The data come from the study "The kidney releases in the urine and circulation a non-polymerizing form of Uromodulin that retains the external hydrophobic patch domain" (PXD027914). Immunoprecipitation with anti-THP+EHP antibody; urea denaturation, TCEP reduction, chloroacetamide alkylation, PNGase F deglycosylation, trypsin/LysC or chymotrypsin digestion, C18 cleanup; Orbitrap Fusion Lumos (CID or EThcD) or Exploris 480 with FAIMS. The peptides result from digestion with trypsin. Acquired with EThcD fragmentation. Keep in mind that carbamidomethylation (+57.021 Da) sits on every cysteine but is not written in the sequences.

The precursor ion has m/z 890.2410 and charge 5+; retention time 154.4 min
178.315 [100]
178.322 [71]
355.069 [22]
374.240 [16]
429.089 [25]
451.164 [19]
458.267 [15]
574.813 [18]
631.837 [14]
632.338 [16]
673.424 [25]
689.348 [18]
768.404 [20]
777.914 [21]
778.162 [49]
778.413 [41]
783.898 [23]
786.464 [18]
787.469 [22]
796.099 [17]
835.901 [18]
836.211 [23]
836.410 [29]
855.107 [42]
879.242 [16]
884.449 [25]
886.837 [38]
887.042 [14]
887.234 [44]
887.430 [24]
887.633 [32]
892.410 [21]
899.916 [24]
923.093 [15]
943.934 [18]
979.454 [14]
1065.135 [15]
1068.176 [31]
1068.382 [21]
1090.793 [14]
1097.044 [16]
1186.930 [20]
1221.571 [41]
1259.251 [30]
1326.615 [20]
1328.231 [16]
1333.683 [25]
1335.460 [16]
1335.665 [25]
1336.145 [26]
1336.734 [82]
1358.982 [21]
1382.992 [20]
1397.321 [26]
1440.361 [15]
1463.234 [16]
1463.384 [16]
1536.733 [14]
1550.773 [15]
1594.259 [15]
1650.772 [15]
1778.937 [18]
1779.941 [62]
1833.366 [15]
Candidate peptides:
1) KLDVLSNEILLEANEWGGHLAGMASEEM[Oxidation]DNAYQIPGKYPK (prob. 0.40)
2) KLDVISNEILLEANEWGGHLAGMASEEM[Oxidation]DNAYQIPGKYPK (prob. 0.40)
These differ only by I and L, which have the same mass.
Observed mass: 4446.169 Da
Assignments (top candidate):
178.315 [100] unknown
178.322 [71] unknown
355.069 [22] unknown
374.240 [16] c3
429.089 [25] unknown
451.164 [19] unknown
458.267 [15] unknown
574.813 [18] z10 2+
631.837 [14] z11 2+
632.338 [16] z11 2+ iso1
673.424 [25] c6
689.348 [18] z12 2+
768.404 [20] b21 3+
777.914 [21] unknown
778.162 [49] unknown
778.413 [41] unknown
783.898 [23] unknown
786.464 [18] z7
787.469 [22] c7
796.099 [17] unknown
835.901 [18] unknown
836.211 [23] unknown
836.410 [29] unknown
855.107 [42] unknown
879.242 [16] unknown
884.449 [25] unknown
886.837 [38] parent-NH3 5+
887.042 [14] parent-NH3 5+ iso1
887.234 [44] unknown
887.430 [24] unknown
887.633 [32] unknown
892.410 [21] unknown
899.916 [24] y15 2+
923.093 [15] unknown
943.934 [18] unknown
979.454 [14] unknown
1065.135 [15] z29 3+
1068.176 [31] unknown
1068.382 [21] unknown
1090.793 [14] unknown
1097.044 [16] unknown
1186.930 [20] unknown
1221.571 [41] c33 3+
1259.251 [30] unknown
1326.615 [20] unknown
1328.231 [16] unknown
1333.683 [25] c25 2+
1335.460 [16] unknown
1335.665 [25] unknown
1336.145 [26] unknown
1336.734 [82] unknown
1358.982 [21] z37 3+
1382.992 [20] unknown
1397.321 [26] z38 3+
1440.361 [15] y39 3+
1463.234 [16] unknown
1463.384 [16] unknown
1536.733 [14] unknown
1550.773 [15] unknown
1594.259 [15] unknown
1650.772 [15] c30 2+
1778.937 [18] unknown
1779.941 [62] unknown
1833.366 [15] unknown